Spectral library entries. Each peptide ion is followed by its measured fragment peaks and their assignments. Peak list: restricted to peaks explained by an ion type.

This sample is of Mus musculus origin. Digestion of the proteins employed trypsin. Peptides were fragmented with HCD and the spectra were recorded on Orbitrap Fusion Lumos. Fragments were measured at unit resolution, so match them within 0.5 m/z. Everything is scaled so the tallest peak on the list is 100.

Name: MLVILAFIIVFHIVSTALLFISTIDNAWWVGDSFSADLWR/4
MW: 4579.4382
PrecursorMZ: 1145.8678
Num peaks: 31
158.99 27 W immonium
175.20 13 y1
245.11 16 b2
344.21 15 b3
361.05 21 y2
429.27 14 a4
457.29 11 b4
589.38 8 y4
642.47 8 y5-H2O
747.51 18 y6
756.09 14 b13^2+
770.49 7 b7-H2O
788.50 8 b7
805.62 25 b14^2+
894.44 8 y7
899.59 8 b16^2+
901.62 9 b8
926.36 56 b17-H2O^2+
935.53 24 b17^2+
981.42 18 y8
982.47 12 y8 13C
1096.48 17 y9
1113.80 10 b10
1153.58 100 y10
1154.68 65 y10 13C
1252.69 48 y11
1253.59 17 y11 13C
1328.68 11 b24^2+
1438.83 26 y12
1439.75 20 y12 13C
1610.08 7 b14
Estimated probability: 99%

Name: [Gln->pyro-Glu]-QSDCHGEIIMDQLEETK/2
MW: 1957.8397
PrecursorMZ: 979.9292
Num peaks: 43
129.13 18 y1-H2O
147.08 33 y1
248.15 62 y2
359.17 23 y3-H2O
377.21 31 y3
506.30 36 y4
526.22 66 a5
554.21 67 b5
555.09 14 b5 13C
611.26 33 b6
612.19 14 b6 13C
619.30 30 y5
712.38 15 a7
729.52 17 y6-H2O
730.35 18 y6-NH3
740.27 100 b7
741.39 39 b7 13C
747.37 37 y6
748.47 13 y6 13C
772.08 31 y13^2+
823.73 12 y14^2+
853.36 87 b8
854.39 51 b8 13C
862.43 23 y7
863.37 14 y7 13C
966.45 64 b9
967.45 42 b9 13C
971.29 39 prec-H2O^2+
993.52 44 y8
994.51 15 y8 13C
1097.57 26 b10
1098.44 13 b10 13C
1106.69 45 y9
1107.67 37 y9 13C
1212.61 41 b11
1213.58 32 b11 13C
1219.76 22 y10
1340.60 39 b12
1341.59 20 b12 13C
1348.69 16 y11
1405.86 47 y12
1406.75 36 y12 13C
1453.69 12 b13
Estimated probability: 99%